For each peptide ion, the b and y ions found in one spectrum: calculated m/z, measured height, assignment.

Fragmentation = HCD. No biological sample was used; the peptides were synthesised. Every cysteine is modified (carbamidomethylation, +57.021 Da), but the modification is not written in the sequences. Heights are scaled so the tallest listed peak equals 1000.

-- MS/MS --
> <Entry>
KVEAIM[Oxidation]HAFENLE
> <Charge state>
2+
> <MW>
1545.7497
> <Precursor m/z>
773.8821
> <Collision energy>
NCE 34
ProductMz | RA | ion
:-: | :-: | :-:
148.060 | 306 | y1
228.171 | 249 | b2
261.145 | 467 | y2
357.213 | 177 | b3
375.187 | 92 | y3
413.218 | 445 | b7^2
428.250 | 101 | b4
448.737 | 581 | b8^2
522.271 | 309 | b9^2
541.334 | 172 | b5
586.792 | 570 | b10^2
643.814 | 1000 | b11^2
651.298 | 67 | y5
688.370 | 154 | b6
700.356 | 195 | b12^2
825.429 | 144 | b7
859.394 | 202 | y7
896.466 | 203 | b8
1006.430 | 52 | y8
1043.534 | 129 | b9
1172.577 | 133 | b10
1190.551 | 36 | y10
1286.620 | 70 | b11
1319.594 | 48 | y11

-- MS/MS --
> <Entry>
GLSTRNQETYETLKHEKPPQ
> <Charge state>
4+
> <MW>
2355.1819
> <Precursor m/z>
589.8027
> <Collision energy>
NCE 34
ProductMz | RA | ion
:-: | :-: | :-:
147.076 | 1000 | y1
171.113 | 159 | b2
235.142 | 851 | y4^2
244.129 | 195 | y2
258.145 | 31 | b3
258.150 | 31 | b5^2
341.182 | 598 | y3
368.193 | 126 | y6^2
432.240 | 54 | y7^2
469.277 | 66 | y4
515.294 | 70 | b5
539.306 | 55 | y9^2
598.320 | 57 | y5
603.828 | 46 | y10^2
685.359 | 108 | y11^2
729.366 | 389 | y18^3
735.378 | 146 | y6
735.883 | 84 | y12^2
863.473 | 85 | y7

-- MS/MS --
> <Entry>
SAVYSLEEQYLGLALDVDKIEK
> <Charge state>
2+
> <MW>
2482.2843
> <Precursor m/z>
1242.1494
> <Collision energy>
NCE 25
ProductMz | RA | ion
:-: | :-: | :-:
258.145 | 273 | b3
276.155 | 167 | y2
389.239 | 124 | y3
508.240 | 105 | b5
517.334 | 268 | y4
621.324 | 161 | b6
632.361 | 119 | y5
731.430 | 441 | y6
750.367 | 272 | b7
846.457 | 275 | y7
879.409 | 128 | b8
959.541 | 289 | y8
988.533 | 156 | y17^2
1007.468 | 314 | b9
1030.578 | 572 | y9
1032.049 | 266 | y18^2
1113.581 | 309 | y19^2
1143.662 | 188 | y10
1163.115 | 138 | y20^2
1170.531 | 521 | b10
1200.683 | 1000 | y11
1283.615 | 281 | b11
1313.767 | 679 | y12
1340.637 | 125 | b12
1453.721 | 107 | b13
1476.831 | 438 | y13
1604.889 | 281 | y14
1733.932 | 249 | y15
1862.975 | 208 | y16

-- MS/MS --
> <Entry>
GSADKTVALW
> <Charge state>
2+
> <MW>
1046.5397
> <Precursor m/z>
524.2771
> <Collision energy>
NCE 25
ProductMz | RA | ion
:-: | :-: | :-:
145.061 | 37 | b2
205.097 | 1000 | y1
216.098 | 3 | b3
318.181 | 228 | y2
330.172 | 2 | b7^2
331.125 | 19 | b4
365.690 | 29 | b8^2
389.218 | 21 | y3
422.232 | 19 | b9^2
452.250 | 10 | y8^2
459.220 | 24 | b5
488.287 | 4 | y4
495.766 | 3 | y9^2
560.267 | 19 | b6
589.334 | 3 | y5
659.336 | 70 | b7
717.429 | 17 | y6
730.373 | 310 | b8
832.456 | 36 | y7
843.457 | 647 | b9
903.493 | 41 | y8

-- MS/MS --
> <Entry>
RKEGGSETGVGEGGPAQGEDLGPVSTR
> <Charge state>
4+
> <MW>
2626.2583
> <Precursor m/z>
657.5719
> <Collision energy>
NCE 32
ProductMz | RA | ion
:-: | :-: | :-:
175.119 | 53 | y1
276.167 | 38 | y2
280.164 | 229 | y5^2
285.203 | 12 | b2
308.674 | 60 | y6^2
363.199 | 231 | y3
365.216 | 20 | y7^2
372.685 | 11 | b7^2
396.527 | 19 | b12^3
414.246 | 12 | b3
415.534 | 46 | b13^3
423.209 | 24 | b8^2
434.541 | 33 | b14^3
451.720 | 57 | b9^2
462.267 | 106 | y4
466.892 | 34 | b15^3
487.251 | 88 | y9^2
490.571 | 13 | b16^3
501.254 | 143 | b10^2
515.762 | 13 | y10^2
528.289 | 10 | b5
529.765 | 56 | b11^2
533.257 | 6 | b17^3
552.264 | 47 | b18^3
559.320 | 599 | y5
579.791 | 10 | y11^2
594.286 | 84 | b12^2
595.278 | 18 | b19^3
615.310 | 10 | y12^2
615.321 | 10 | b6
616.341 | 1000 | y6
622.797 | 70 | b13^2
651.308 | 688 | b14^2
663.836 | 27 | y13^2
692.347 | 6 | y14^2
699.834 | 55 | b15^2
729.425 | 242 | y7
735.353 | 237 | b16^2
744.363 | 99 | b7
785.379 | 32 | y16^2
799.382 | 205 | b17^2
813.890 | 9 | y17^2
827.893 | 66 | b18^2
844.452 | 252 | y8
892.414 | 44 | b19^2
902.433 | 51 | b9
949.927 | 399 | b20^2
973.495 | 95 | y9
1001.501 | 82 | b10
1006.469 | 13 | b21^2
1006.980 | 12 | y21^2
1030.516 | 288 | y10
1034.980 | 36 | b22^2
1058.522 | 24 | b11
1158.575 | 36 | y11
1187.565 | 43 | b12
1229.612 | 16 | y12
1244.587 | 22 | b13
1301.608 | 49 | b14
1469.698 | 11 | b16

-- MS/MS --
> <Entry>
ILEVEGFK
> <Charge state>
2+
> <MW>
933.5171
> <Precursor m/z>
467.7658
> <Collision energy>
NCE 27
ProductMz | RA | ion
:-: | :-: | :-:
147.113 | 20 | y1
227.175 | 255 | b2
294.181 | 23 | y2
351.203 | 101 | y3
356.218 | 33 | b3
411.224 | 33 | y7^2
455.286 | 4 | b4
480.245 | 85 | y4
579.314 | 181 | y5
708.356 | 1000 | y6
821.440 | 507 | y7

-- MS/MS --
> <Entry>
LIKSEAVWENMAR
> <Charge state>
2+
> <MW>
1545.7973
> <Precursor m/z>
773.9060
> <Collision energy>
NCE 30
ProductMz | RA | ion
:-: | :-: | :-:
175.119 | 128 | y1
227.175 | 99 | b2
442.302 | 88 | b4
491.239 | 113 | y4
620.282 | 173 | y5
642.382 | 50 | b6
660.822 | 1000 | y11^2
717.364 | 107 | y12^2
806.361 | 561 | y6
905.430 | 312 | y7
976.467 | 392 | y8
1105.510 | 311 | y9
1192.542 | 967 | y10
1320.636 | 299 | y11

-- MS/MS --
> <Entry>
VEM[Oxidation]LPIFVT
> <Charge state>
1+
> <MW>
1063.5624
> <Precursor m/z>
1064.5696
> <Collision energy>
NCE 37
ProductMz | RA | ion
:-: | :-: | :-:
120.066 | 5 | y1
229.118 | 365 | b2
366.202 | 33 | y3
376.154 | 1000 | b3
479.286 | 6 | y4
489.238 | 73 | b4
576.339 | 50 | y5
586.291 | 89 | b5
699.375 | 12 | b6
846.443 | 5 | b7

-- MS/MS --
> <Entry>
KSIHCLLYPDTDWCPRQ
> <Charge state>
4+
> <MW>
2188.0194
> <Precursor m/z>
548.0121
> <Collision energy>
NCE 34
ProductMz | RA | ion
:-: | :-: | :-:
147.076 | 455 | y1
200.619 | 73 | y3^2
280.634 | 39 | y4^2
303.178 | 33 | y2
370.200 | 87 | b6^2
373.674 | 49 | y5^2
400.230 | 1000 | y3
426.742 | 205 | b7^2
466.277 | 52 | b4
508.273 | 226 | b8^2
556.800 | 41 | b9^2
560.261 | 608 | y4
614.313 | 74 | b10^2
626.308 | 35 | b5
722.350 | 78 | b12^2
739.392 | 137 | b6
746.340 | 374 | y5
852.476 | 258 | b7
861.367 | 90 | y6
862.382 | 42 | y13^2
1015.539 | 356 | b8

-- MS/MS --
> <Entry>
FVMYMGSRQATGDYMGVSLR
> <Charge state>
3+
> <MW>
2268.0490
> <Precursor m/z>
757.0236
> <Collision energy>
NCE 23
ProductMz | RA | ion
:-: | :-: | :-:
175.119 | 65 | y1
247.144 | 361 | b2
378.185 | 64 | b3
531.325 | 88 | y5
541.248 | 52 | b4
586.273 | 53 | b10^2
636.797 | 59 | b11^2
662.365 | 87 | y6
722.821 | 58 | b13^2
727.364 | 155 | y13^2
799.391 | 430 | y15^2
864.911 | 538 | y16^2
946.443 | 486 | y17^2
997.477 | 93 | y9
1011.963 | 1000 | y18^2
1098.525 | 79 | y10

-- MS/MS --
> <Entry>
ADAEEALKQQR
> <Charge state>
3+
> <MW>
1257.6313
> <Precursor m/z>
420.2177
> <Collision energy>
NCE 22
ProductMz | RA | ion
:-: | :-: | :-:
175.119 | 6 | y1
187.071 | 160 | b2
258.108 | 16 | b3
280.169 | 7 | y4^2
303.178 | 7 | y2
336.711 | 8 | y5^2
372.230 | 34 | y6^2
387.151 | 3 | b4
431.236 | 27 | y3
436.751 | 119 | y7^2
501.272 | 136 | y8^2
516.194 | 6 | b5
536.791 | 1000 | y9^2
559.331 | 29 | y4
587.231 | 1 | b6
594.304 | 630 | y10^2
672.415 | 16 | y5
743.452 | 13 | y6
872.495 | 8 | y7
1001.537 | 1 | y8